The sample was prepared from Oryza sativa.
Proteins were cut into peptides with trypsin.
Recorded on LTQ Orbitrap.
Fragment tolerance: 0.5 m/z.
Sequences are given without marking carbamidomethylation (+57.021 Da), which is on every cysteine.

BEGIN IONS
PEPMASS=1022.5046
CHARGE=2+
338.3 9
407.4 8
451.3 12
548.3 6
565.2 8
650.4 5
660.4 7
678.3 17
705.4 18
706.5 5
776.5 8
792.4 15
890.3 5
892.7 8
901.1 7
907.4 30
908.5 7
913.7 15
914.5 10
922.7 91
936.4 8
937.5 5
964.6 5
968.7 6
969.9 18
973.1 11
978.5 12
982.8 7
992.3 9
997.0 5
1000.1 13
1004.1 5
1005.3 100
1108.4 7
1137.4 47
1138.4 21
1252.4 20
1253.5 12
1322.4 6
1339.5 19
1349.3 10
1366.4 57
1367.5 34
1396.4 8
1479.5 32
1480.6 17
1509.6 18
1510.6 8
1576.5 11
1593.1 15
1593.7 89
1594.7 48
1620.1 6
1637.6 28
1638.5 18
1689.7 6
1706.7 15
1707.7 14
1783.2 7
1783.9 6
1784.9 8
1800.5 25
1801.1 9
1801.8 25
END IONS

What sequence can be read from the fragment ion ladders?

Converting the precursor at m/z 1022.5046 (2+) to neutral mass gives 2042.995 Da.

y ions in order from the C-terminus, measured from water plus a proton (19.018):
y(n) 407.4: +388.4 = a gap of unknown composition
y(n) 705.4: +298.0 = a gap of unknown composition
y(n) 776.5: +71.1 = A
y(n) 936.4: +159.9 = C(+57.02)
y(n) 1137.4: +201.0 = possibly N + S
y(n) 1252.4: +115.0 = D
y(n) 1366.4: +114.0 = N
y(n) 1479.5: +113.1 = L/I
y(n) 1593.7: +114.2 = N
y(n) 1706.7: +113.0 = L/I
From the last y ion to the whole peptide (MH+): 337.3 = a gap of unknown composition

Reading from the N-terminal end, the b series starts at a proton (1.007):
b(n) 338.3: +337.3 = a gap of unknown composition
b(n) 451.3: +113.0 = L/I
b(n) 565.2: +113.9 = N
b(n) 678.3: +113.1 = L/I
b(n) 792.4: +114.1 = N
b(n) 907.4: +115.0 = D
b(n) 1108.4: +201.0 = possibly N + S
b(n) 1339.5: +231.1 = possibly A + C(+57.02)
b(n) 1396.4: +56.9 = G
b(n) 1509.6: +113.2 = L/I
b(n) 1637.6: +128.0 = K/Q
b(n) 1800.5: +162.9 = Y
Subtracting water and the last b ion from MH+: 225.5 = possibly K/Q + P

Putting the steps together: [gap 337.3]LNLND[gap 201.0]CAGL(K/Q)Y[gap 225.5]. This is not a full sequence. L stands for leucine or isoleucine, which have the same mass.

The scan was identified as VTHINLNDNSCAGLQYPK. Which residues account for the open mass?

337.3 = VTH (calculated 337.175)
201.0 = NS (calculated 201.075)
225.5 = PK (calculated 225.148)
The whole peptide comes to 2042.984 Da, against 2042.995 measured.

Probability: 0.99
Interpreted peaks: 338.3 -> b3 | 407.4 -> y3 | 451.3 -> b4 | 548.3 -> b5-NH3 | 565.2 -> b5 | 650.4 -> a6 | 660.4 -> b6-H2O | 678.3 -> b6 | 705.4 -> y6 | 706.5 -> y6 isotope | 776.5 -> y7 | 792.4 -> b7 | 890.3 -> b8-NH3 | 901.1 -> b16++ | 907.4 -> b8 | 908.5 -> b8 isotope | 922.7 -> y16++ | 936.4 -> y8 | 937.5 -> y8 isotope | 973.1 -> y17++ | 1108.4 -> b10 | 1137.4 -> y10 | 1138.4 -> y10 isotope | 1252.4 -> y11 | 1253.5 -> y11 isotope | 1322.4 -> b12-NH3 | 1339.5 -> b12 | 1366.4 -> y12 | 1367.5 -> y12 isotope | 1396.4 -> b13 | 1479.5 -> y13 | 1480.6 -> y13 isotope | 1509.6 -> b14 | 1510.6 -> b14 isotope | 1576.5 -> y14-NH3 | 1593.7 -> y14 | 1594.7 -> y14 isotope | 1637.6 -> b15 | 1638.5 -> b15 isotope | 1689.7 -> y15-NH3 | 1706.7 -> y15 | 1707.7 -> y15 isotope | 1800.5 -> b16